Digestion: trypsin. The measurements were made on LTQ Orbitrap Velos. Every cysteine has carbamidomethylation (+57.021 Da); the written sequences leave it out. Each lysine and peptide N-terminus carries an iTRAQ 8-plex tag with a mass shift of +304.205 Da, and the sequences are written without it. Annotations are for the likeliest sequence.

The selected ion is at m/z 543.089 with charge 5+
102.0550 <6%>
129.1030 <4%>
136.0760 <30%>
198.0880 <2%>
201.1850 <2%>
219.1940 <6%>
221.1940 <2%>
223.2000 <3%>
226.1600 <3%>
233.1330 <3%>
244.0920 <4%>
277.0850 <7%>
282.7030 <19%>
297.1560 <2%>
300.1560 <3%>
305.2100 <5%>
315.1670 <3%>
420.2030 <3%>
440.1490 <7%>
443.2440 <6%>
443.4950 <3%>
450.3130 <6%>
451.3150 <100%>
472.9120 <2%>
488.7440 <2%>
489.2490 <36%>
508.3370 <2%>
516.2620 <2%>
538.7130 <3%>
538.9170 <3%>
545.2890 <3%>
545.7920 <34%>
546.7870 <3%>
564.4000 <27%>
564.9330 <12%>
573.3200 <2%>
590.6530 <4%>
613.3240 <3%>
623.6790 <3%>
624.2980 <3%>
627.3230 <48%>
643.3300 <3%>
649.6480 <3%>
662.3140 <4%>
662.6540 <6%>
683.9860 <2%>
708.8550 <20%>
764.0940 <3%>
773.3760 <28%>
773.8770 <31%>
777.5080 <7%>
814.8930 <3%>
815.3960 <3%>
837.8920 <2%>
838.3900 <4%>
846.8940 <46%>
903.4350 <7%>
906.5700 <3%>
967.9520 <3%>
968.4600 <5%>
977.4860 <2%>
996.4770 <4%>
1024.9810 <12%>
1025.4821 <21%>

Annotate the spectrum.
451.3150 [y1 +K], 226.1600 [y1^2], 564.4000 [y2 +I], 282.7030 [y2^2], 777.5080 [y5 +GGV], 906.5700 [y6 +E], 977.4860 [b6], 489.2490 [b6^2], 545.7920 [b7^2 +L], 627.3230 [b8^2 +Y], 708.8550 [b9^2 +Y], 773.3760 [b10^2 +E], 846.8940 [b11^2 +M[Oxidation]], 903.4350 [b12^2 +I], 967.9520 [b13^2 +E], 996.4770 [b14^2 +G], 1024.9810 [b15^2 +G], 837.8920 [b11-18^2], 838.3900 [b11-17^2], 244.0920 [int. EGG], 277.0850 [int. EM[Oxidation]], 300.1560 [int. IEG], 440.1490 [int. YEM[Oxidation]], 102.0550 [imm. E], 136.0760 [imm. Y], 305.2100 [intact tag], 773.8770 [b10^2 13C], 968.4600 [b13^2 13C], 1025.4821 [b15^2 13C]

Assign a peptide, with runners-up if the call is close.
TREGNDLYYEM[Oxidation]IEGGVIK (prob. 0.99)

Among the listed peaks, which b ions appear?
b6, b7, b8, b9, b10, b11, b12, b13, b14 and b15.

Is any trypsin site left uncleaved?
1 altogether: after R2.